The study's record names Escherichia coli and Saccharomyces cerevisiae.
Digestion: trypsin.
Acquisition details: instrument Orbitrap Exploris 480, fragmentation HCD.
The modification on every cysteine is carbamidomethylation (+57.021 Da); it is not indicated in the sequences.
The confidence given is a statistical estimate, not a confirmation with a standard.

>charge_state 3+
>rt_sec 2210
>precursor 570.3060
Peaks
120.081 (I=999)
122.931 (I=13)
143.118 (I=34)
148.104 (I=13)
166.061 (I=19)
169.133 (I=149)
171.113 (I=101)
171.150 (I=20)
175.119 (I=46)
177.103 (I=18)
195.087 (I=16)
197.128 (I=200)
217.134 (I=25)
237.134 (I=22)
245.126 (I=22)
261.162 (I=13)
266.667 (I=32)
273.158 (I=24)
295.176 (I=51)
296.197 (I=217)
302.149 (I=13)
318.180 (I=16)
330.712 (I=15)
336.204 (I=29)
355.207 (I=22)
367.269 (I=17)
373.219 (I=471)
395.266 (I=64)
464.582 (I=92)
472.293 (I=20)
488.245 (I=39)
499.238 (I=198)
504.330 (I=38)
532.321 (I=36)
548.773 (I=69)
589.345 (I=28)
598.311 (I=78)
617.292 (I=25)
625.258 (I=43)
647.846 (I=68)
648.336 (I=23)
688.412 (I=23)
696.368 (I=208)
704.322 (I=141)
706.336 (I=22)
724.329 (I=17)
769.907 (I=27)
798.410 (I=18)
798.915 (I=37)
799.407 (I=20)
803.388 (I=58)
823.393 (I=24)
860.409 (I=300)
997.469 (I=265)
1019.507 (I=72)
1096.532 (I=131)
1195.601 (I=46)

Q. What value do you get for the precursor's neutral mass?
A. The m/z less the proton mass (1.00728), all multiplied by 3, is 1707.896 Da.

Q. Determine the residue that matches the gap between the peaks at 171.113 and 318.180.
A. Measured gap 147.067 versus residue mass 147.068: a match to phenylalanine (F).

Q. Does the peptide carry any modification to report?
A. No modification to report.

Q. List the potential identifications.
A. {"LGFPVVVHGVSEDPTR": "99%"}

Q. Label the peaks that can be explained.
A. 120.081 immonium F | 143.118 a2 | 169.133 internal PV-28 | 171.113 b2 | 175.119 y1 | 195.087 internal HG | 197.128 internal PV | 217.134 internal FP-28 | 237.134 internal VH | 245.126 internal FP | 296.197 internal PVV | 302.149 internal GFP | 318.180 b3 | 336.204 internal VVH | 355.207 y3-18 | 373.219 y3 | 395.266 internal PVVV | 464.582 y13^3 | 488.245 y4 | 499.238 y9^2 | 532.321 internal PVVVH | 548.773 y10^2 | 589.345 internal PVVVHG | 598.311 y11^2 | 617.292 y5 | 647.846 y12^2 | 696.368 y13^2 | 704.322 y6 | 769.907 y14^2 | 798.410 y15^2 | 803.388 y7 | 860.409 y8 | 997.469 y9 | 1096.532 y10 | 1195.601 y11